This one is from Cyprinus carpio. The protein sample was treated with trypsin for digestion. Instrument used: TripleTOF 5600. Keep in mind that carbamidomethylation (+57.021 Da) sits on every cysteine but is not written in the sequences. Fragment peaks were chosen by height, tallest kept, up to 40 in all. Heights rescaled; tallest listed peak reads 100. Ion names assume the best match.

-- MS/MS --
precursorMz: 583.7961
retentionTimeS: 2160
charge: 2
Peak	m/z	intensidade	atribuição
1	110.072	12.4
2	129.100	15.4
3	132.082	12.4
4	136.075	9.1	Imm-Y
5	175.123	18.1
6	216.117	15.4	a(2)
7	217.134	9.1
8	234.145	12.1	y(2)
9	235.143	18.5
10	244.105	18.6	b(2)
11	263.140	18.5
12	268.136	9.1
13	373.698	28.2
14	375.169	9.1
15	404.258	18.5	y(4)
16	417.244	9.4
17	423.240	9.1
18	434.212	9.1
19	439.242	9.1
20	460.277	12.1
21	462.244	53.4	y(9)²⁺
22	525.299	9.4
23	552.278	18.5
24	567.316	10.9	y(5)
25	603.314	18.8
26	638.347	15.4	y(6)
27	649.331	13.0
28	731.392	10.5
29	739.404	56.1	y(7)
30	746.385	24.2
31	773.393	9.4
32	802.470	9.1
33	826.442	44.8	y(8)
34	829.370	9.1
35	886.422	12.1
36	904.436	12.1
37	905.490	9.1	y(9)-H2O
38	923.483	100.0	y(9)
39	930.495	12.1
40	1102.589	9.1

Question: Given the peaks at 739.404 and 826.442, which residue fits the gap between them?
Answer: The residue matching the gap of 87.038 is serine (S), residue mass 87.032.

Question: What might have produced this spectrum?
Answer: GWPSTAYGISK
Confidence: 0.99

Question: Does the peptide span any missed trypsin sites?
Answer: No, none.

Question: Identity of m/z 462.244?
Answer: The annotation at m/z 462.244 is y(9)²⁺, which stands for the last 9 residues (PSTAYGISK), charge 2+.

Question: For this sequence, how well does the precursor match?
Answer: Computed m/z 583.7957, giving +0.7 ppm error.